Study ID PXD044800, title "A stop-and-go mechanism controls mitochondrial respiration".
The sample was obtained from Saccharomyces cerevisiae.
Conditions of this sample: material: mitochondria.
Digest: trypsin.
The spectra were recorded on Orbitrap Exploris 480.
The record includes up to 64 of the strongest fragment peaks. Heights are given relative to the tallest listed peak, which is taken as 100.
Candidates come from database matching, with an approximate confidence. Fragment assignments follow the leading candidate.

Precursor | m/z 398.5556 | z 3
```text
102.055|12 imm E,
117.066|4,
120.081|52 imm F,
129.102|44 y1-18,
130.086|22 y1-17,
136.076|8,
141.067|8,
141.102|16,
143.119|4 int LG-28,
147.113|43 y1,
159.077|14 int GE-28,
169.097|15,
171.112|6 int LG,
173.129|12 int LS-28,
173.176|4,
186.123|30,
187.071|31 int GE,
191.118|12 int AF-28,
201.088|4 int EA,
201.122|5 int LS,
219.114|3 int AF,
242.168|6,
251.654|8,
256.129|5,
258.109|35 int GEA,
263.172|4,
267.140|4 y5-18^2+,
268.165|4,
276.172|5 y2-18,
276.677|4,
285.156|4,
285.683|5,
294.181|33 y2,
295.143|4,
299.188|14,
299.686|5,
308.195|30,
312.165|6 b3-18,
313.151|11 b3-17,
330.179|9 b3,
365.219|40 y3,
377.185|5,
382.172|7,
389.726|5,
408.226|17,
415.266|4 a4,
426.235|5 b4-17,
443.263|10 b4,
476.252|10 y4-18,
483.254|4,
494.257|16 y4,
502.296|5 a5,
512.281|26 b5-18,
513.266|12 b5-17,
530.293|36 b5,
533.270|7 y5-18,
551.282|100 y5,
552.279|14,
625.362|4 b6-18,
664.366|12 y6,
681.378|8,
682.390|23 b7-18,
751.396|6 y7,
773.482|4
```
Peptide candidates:
1. [+57.0215]-GSKLSLGEAFK 50%
2. GSK[+57.0215]LSLGEAFK 20%
3. something unlisted 30%
The doubt is over which residue is modified.
Neutral mass: 1192.645 Da